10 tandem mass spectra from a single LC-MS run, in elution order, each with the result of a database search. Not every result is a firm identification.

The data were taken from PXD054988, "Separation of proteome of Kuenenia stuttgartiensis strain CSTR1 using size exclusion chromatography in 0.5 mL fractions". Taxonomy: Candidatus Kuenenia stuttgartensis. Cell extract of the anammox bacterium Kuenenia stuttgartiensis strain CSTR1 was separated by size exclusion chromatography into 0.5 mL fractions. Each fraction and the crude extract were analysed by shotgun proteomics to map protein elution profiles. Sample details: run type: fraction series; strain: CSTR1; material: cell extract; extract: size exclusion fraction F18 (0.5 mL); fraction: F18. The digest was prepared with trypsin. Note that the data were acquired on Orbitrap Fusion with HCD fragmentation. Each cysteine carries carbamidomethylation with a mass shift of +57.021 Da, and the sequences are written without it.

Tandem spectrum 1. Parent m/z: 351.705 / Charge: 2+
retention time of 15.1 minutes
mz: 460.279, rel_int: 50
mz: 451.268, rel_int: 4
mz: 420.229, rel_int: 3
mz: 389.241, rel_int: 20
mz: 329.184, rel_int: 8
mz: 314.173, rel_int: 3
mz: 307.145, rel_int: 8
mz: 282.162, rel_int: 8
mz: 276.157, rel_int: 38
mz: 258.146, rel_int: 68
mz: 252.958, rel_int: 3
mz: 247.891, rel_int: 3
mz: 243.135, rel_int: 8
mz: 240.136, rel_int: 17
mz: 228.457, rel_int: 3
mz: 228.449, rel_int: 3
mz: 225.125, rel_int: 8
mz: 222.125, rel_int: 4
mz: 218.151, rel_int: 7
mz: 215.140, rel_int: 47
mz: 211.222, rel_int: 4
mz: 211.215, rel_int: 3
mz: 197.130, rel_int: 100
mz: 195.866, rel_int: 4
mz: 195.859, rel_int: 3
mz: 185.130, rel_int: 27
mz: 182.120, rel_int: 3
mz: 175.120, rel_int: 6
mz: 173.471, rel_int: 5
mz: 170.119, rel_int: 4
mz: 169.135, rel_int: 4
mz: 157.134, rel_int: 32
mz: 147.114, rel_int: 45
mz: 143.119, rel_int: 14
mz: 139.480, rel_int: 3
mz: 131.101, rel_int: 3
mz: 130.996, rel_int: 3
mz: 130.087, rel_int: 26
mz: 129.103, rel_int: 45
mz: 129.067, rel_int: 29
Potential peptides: not identified

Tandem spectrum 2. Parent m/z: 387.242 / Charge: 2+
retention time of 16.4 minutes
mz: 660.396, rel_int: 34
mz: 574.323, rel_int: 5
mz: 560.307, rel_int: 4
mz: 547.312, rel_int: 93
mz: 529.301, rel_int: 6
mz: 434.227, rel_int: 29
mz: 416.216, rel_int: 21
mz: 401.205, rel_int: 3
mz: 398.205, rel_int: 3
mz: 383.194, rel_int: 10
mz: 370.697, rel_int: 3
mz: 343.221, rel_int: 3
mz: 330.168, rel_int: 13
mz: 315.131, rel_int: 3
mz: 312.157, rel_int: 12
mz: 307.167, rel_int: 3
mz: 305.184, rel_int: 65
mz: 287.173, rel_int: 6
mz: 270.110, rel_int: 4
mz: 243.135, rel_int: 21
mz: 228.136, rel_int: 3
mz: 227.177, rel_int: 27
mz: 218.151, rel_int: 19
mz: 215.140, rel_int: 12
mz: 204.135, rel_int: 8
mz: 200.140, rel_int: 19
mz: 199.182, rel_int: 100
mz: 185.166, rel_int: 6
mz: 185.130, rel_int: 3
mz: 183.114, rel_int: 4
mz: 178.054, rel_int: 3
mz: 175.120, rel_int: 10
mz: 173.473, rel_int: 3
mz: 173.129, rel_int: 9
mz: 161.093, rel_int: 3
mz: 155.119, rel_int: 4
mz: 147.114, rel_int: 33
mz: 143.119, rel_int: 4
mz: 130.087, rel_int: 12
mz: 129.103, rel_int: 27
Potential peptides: {"IILESAK": "secure"}
Fragment annotation:
| m/z | ion |
|---|---|
| 129.103 | y1-H2O |
| 130.087 | y1-NH3 |
| 147.114 | y1 |
| 199.182 | a2 |
| 200.140 | y2-H2O |
| 215.140 | internal-LE-CO |
| 218.151 | y2 |
| 227.177 | b2 |
| 243.135 | internal-LE |
| 287.173 | y3-H2O |
| 305.184 | y3 |
| 312.157 | internal-LES-H2O |
| 330.168 | internal-LES |
| 401.205 | internal-LESA |
| 416.216 | y4-H2O |
| 434.227 | y4 |
| 529.301 | y5-H2O |
| 547.312 | y5 |
| 660.396 | y6 |

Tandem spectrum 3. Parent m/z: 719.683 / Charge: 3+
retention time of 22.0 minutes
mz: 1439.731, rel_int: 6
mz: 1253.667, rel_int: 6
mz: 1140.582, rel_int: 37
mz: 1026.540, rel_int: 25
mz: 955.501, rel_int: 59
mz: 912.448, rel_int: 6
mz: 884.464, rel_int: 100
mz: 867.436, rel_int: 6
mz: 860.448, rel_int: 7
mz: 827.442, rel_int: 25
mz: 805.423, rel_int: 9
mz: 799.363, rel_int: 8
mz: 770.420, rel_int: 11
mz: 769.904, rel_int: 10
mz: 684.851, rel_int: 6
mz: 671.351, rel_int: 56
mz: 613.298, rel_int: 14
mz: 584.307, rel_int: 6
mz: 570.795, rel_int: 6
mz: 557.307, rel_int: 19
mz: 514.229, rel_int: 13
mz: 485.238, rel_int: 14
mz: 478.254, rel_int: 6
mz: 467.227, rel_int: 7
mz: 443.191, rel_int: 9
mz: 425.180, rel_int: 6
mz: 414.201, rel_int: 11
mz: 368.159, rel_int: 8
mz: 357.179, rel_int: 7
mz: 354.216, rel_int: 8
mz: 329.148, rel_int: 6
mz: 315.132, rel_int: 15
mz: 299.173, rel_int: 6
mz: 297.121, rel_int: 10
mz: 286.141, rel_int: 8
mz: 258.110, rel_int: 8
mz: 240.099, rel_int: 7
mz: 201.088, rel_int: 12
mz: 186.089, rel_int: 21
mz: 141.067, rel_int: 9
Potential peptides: no reliable match

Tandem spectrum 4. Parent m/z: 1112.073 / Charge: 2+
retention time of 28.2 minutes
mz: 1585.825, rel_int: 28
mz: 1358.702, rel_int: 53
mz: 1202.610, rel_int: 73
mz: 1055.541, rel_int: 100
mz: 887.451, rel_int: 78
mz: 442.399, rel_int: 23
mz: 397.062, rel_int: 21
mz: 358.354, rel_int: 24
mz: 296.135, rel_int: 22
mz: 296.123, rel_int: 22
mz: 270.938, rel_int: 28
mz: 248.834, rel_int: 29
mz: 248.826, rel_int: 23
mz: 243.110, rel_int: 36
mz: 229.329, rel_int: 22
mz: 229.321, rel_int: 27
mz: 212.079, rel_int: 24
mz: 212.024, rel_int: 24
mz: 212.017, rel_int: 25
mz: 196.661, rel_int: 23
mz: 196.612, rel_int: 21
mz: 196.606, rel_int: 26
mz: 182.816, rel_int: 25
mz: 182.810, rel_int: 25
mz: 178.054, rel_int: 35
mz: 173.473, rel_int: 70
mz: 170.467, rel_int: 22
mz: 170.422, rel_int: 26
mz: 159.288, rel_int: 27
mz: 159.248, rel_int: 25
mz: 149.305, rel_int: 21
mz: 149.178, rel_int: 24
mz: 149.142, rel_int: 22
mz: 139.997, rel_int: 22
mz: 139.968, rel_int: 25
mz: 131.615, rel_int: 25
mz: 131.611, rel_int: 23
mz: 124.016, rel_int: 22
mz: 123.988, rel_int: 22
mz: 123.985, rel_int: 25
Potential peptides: unassigned

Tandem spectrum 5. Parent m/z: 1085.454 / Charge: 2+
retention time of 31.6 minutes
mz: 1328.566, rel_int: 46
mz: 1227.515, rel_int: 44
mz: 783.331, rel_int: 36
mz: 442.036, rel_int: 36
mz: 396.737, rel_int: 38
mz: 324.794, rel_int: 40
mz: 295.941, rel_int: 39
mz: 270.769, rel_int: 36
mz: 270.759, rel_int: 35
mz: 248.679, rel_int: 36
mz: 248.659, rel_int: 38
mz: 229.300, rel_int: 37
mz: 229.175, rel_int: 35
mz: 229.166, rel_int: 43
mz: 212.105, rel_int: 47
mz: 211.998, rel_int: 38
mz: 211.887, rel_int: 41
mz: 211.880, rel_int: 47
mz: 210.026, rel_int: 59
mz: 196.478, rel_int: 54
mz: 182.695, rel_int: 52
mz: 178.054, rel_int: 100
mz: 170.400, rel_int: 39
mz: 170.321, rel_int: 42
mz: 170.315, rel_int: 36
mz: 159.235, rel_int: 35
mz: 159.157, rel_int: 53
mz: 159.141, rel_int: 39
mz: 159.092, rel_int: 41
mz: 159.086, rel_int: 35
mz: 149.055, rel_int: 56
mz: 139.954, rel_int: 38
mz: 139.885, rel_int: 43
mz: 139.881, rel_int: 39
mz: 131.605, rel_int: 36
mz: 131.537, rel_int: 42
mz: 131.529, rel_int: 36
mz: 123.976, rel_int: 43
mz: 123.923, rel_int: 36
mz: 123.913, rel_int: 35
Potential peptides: {"(-17.03)-QGEWPNFTSEEVDEYSNR": "uncertain"}
Fragment annotation:
| m/z | ion |
|---|---|
| 159.092 | Imm-W |
| 783.331 | y6 |
| 1227.515 | y10 |
| 1328.566 | y11 |

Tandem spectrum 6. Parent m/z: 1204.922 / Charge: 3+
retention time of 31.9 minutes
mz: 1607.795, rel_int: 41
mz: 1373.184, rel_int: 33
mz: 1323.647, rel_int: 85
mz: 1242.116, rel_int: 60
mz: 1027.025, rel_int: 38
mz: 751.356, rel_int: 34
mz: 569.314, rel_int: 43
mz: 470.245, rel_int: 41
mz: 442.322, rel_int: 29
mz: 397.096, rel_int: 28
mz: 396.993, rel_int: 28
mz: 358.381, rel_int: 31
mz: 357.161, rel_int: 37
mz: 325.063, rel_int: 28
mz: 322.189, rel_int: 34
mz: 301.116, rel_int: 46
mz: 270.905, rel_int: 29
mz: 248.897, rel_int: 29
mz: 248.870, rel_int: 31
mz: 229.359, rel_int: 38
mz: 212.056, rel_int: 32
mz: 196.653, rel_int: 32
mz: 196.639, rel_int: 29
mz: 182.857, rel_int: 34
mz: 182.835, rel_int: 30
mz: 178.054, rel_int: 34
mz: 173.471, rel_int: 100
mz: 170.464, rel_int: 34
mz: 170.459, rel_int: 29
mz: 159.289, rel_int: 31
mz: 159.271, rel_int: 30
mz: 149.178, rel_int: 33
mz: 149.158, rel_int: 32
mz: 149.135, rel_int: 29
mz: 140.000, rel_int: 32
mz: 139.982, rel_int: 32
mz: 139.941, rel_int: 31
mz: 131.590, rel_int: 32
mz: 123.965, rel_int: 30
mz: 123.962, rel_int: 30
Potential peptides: unknown

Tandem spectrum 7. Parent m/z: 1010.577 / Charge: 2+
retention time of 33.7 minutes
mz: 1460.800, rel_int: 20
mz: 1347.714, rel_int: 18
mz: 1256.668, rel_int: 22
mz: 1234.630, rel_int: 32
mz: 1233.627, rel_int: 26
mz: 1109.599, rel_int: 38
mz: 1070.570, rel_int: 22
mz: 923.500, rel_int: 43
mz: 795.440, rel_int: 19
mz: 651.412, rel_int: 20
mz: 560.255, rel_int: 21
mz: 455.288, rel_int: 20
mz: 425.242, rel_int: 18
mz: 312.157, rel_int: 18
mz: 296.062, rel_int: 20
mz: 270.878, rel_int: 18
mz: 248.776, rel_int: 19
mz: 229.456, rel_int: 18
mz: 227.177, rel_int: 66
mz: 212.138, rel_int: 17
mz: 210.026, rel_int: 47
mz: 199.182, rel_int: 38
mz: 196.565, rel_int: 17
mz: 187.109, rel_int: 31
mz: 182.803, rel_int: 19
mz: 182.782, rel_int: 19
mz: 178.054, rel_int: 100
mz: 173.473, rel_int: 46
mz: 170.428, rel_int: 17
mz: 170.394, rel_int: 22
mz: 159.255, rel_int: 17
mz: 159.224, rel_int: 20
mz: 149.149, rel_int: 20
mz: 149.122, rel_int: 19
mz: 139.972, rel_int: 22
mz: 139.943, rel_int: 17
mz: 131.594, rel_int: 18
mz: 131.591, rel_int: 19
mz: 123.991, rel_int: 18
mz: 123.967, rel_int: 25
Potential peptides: no peptide assigned

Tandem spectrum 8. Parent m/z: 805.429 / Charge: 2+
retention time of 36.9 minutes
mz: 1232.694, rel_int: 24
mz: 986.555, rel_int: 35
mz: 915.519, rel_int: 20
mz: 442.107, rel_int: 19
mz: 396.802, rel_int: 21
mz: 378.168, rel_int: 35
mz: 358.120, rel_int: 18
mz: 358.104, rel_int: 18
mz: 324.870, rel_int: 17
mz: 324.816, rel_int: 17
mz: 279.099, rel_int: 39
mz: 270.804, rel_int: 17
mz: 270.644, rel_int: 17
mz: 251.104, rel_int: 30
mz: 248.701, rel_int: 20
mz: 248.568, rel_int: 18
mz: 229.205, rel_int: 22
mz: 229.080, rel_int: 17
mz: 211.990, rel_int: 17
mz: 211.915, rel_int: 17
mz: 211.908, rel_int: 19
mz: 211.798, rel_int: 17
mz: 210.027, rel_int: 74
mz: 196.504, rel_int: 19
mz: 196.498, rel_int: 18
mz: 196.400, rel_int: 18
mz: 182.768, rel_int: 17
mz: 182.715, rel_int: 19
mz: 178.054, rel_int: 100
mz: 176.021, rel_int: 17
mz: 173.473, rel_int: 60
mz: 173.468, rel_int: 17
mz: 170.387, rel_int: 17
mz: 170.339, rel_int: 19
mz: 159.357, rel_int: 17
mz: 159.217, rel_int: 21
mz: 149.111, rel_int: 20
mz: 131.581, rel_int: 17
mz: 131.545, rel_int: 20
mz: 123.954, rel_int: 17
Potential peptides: {"DYVFVADIIEANLK": "favoured"}
Fragment annotation:
| m/z | ion |
|---|---|
| 251.104 | a2 |
| 279.099 | b2 |
| 378.168 | b3 |
| 915.519 | y8 |
| 986.555 | y9 |
| 1232.694 | y11 |

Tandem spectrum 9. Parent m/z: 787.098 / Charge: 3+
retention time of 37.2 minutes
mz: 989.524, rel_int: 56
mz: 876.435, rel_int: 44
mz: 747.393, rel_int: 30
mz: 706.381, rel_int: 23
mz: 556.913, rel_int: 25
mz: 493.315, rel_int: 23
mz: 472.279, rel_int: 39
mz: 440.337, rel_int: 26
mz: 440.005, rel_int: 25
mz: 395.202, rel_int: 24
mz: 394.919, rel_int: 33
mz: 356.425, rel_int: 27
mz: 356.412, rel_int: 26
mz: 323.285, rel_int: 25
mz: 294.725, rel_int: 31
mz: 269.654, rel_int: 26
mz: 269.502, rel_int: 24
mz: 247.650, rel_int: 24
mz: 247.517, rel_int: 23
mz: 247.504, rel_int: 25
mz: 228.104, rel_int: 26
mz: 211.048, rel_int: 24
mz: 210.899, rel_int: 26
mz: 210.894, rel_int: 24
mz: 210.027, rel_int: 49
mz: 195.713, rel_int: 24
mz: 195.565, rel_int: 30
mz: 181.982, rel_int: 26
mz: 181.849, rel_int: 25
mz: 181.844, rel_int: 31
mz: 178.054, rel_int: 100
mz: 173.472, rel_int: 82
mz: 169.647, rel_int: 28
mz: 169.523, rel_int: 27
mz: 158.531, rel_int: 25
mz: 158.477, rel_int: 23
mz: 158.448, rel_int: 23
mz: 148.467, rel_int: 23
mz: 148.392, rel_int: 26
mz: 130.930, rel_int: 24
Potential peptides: {"AKEYTIPGLVNAILESTSPIDK": "uncertain"}
Fragment annotation:
| m/z | ion |
|---|---|
| 472.279 | y4 |
| 706.381 | b6 |
| 747.393 | y7 |
| 876.435 | y8 |
| 989.524 | y9 |

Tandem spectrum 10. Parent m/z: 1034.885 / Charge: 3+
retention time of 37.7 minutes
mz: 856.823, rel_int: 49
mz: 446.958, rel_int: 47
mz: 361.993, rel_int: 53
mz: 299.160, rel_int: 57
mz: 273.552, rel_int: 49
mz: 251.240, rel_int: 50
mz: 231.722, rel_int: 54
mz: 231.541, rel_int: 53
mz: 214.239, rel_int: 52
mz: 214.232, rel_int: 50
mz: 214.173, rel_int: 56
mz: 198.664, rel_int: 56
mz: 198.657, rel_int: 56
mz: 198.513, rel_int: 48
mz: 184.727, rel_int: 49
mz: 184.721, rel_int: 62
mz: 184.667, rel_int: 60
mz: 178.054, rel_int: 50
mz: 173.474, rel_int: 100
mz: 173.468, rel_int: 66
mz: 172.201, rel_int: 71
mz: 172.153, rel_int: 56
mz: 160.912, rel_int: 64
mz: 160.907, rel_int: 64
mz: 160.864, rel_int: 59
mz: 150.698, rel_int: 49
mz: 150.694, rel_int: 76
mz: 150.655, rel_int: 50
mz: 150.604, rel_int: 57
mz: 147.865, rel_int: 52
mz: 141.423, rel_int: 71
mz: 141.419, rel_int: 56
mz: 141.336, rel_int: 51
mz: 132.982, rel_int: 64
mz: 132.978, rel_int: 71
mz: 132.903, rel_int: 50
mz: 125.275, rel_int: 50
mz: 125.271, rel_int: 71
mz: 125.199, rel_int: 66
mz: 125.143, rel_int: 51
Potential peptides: not identified